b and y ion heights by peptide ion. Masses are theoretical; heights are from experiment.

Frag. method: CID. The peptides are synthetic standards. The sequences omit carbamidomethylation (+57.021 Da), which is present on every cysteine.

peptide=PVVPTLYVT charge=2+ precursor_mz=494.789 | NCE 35
#1 197.128 / 74 "b2"
#2 219.134 / 148 "y2"
#3 296.197 / 296 "b3"
#4 382.197 / 555 "y3"
#5 607.381 / 962 "b6"
#6 693.382 / 444 "y6"
#7 770.445 / 629 "b7"
#8 869.513 / 999 "b8"

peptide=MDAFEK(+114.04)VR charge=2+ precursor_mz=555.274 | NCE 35
#1 175.119 / 110 "y1"
#2 247.075 / 330 "b2"
#3 274.187 / 220 "y2"
#4 318.112 / 470 "b3"
#5 323.188 / 10 "y4++"
#6 396.722 / 90 "y5++"
#7 432.240 / 500 "y6++"
#8 465.180 / 100 "b4"
#9 489.754 / 250 "y7++"
#10 516.325 / 709 "y3"
#11 594.223 / 90 "b5"
#12 645.368 / 999 "y4"
#13 792.436 / 589 "y5"
#14 836.361 / 140 "b6"
#15 863.473 / 480 "y6"
#16 935.429 / 190 "b7"
#17 978.500 / 170 "y7"

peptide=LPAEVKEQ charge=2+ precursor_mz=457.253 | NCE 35
#1 211.144 / 60 "b2"
#2 282.181 / 30 "b3"
#3 352.185 / 20 "y6++"
#4 384.219 / 10 "b7++"
#5 400.711 / 999 "y7++"
#6 404.214 / 40 "y3"
#7 411.224 / 60 "b4"
#8 503.282 / 100 "y4"
#9 510.292 / 20 "b5"
#10 632.325 / 70 "y5"
#11 638.387 / 10 "b6"
#12 703.362 / 210 "y6"
#13 767.430 / 20 "b7"
#14 800.415 / 40 "y7"

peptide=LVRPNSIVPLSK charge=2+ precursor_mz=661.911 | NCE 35
#1 234.145 / 90 "y2"
#2 347.229 / 20 "y3"
#3 369.261 / 40 "b3"
#4 372.237 / 20 "y7++"
#5 390.740 / 20 "b7++"
#6 440.274 / 20 "b8++"
#7 444.282 / 500 "y4"
#8 466.314 / 10 "b4"
#9 477.785 / 10 "y9++"
#10 488.801 / 30 "b9++"
#11 543.350 / 40 "y5"
#12 545.343 / 10 "b10++"
#13 555.835 / 20 "y10++"
#14 580.357 / 20 "b5"
#15 588.859 / 10 "b11++"
#16 605.369 / 40 "y11++"
#17 667.389 / 10 "b6"
#18 780.473 / 90 "b7"
#19 879.541 / 999 "b8"
#20 954.562 / 70 "y9"
#21 1089.678 / 170 "b10"
#22 1176.710 / 100 "b11"

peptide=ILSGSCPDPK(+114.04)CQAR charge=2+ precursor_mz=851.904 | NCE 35
#1 374.215 / 70 "y3"
#2 458.261 / 20 "b5"
#3 534.245 / 160 "y4"
#4 543.261 / 120 "y8++"
#5 618.292 / 130 "b6"
#6 623.277 / 140 "y9++"
#7 666.793 / 50 "y10++"
#8 695.304 / 200 "y11++"
#9 715.344 / 20 "b7"
#10 738.820 / 709 "y12++"
#11 776.383 / 20 "y5"
#12 795.362 / 260 "y13++"
#13 830.371 / 599 "b8"
#14 873.436 / 999 "y6"
#15 988.463 / 40 "y7"
#16 1085.516 / 849 "y8"
#17 1169.562 / 70 "b10"
#18 1245.546 / 150 "y9"
#19 1329.593 / 20 "b11"
#20 1332.578 / 30 "y10"
#21 1389.600 / 10 "y11"
#22 1457.651 / 20 "b12"
#23 1476.632 / 30 "y12"
#24 1528.688 / 50 "b13"

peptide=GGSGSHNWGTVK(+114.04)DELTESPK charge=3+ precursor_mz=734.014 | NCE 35
#1 244.166 / 102 "y2"
#2 331.198 / 193 "y3"
#3 346.136 / 11 "b5"
#4 459.724 / 23 "y8++"
#5 460.240 / 91 "y4"
#6 471.197 / 45 "b10++"
#7 483.195 / 57 "b6"
#8 520.731 / 23 "b11++"
#9 561.288 / 375 "y5"
#10 580.793 / 761 "y9++"
#11 597.238 / 136 "b7"
#12 630.328 / 318 "y10++"
#13 641.800 / 500 "b12++"
#14 674.372 / 284 "y6"
#15 680.851 / 102 "y11++"
#16 699.313 / 170 "b13++"
#17 709.362 / 272 "y12++"
#18 763.835 / 91 "b14++"
#19 783.317 / 182 "b8"
#20 802.402 / 114 "y13++"
#21 803.415 / 375 "y7"
#22 820.377 / 148 "b15++"
#23 840.338 / 125 "b9"
#24 859.423 / 114 "y14++"
#25 870.900 / 114 "b16++"
#26 918.441 / 999 "y8"
#27 927.953 / 159 "y15++"
#28 935.422 / 193 "b17++"
#29 941.386 / 250 "b10"
#30 971.469 / 91 "y16++"
#31 978.938 / 114 "b18++"
#32 999.979 / 45 "y17++"
#33 1027.464 / 57 "b19++"
#34 1040.454 / 386 "b11"
#35 1043.495 / 45 "y18++"
#36 1160.579 / 329 "y9"
#37 1259.648 / 34 "y10"
#38 1282.592 / 11 "b12"

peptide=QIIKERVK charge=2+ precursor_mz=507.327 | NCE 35
#1 147.113 / 50 "y1"
#2 242.150 / 90 "b2"
#3 355.234 / 100 "b3"
#4 386.756 / 20 "y6++"
#5 434.274 / 140 "b7++"
#6 443.298 / 20 "y7++"
#7 483.329 / 30 "b4"
#8 612.372 / 10 "b5"
#9 659.420 / 360 "y5"
#10 772.504 / 50 "y6"
#11 867.541 / 999 "b7"
#12 885.588 / 150 "y7"

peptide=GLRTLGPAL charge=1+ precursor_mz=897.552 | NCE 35
#1 300.192 / 75 "y3"
#2 327.214 / 132 "b3"
#3 357.213 / 113 "y4"
#4 428.262 / 132 "b4"
#5 470.297 / 38 "y5"
#6 541.346 / 113 "b5"
#7 571.345 / 75 "y6"
#8 598.367 / 189 "b6"
#9 695.420 / 38 "b7"
#10 727.446 / 151 "y7"
#11 766.457 / 999 "b8"
#12 840.530 / 38 "y8"

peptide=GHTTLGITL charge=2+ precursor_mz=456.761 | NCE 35
#1 132.102 / 30 "y1"
#2 233.150 / 689 "y2"
#3 340.690 / 20 "b7++"
#4 346.234 / 10 "y3"
#5 391.214 / 460 "b8++"
#6 403.255 / 30 "y4"
#7 510.267 / 40 "b5"
#8 516.339 / 10 "y5"
#9 567.289 / 20 "b6"
#10 680.373 / 999 "b7"
#11 781.420 / 300 "b8"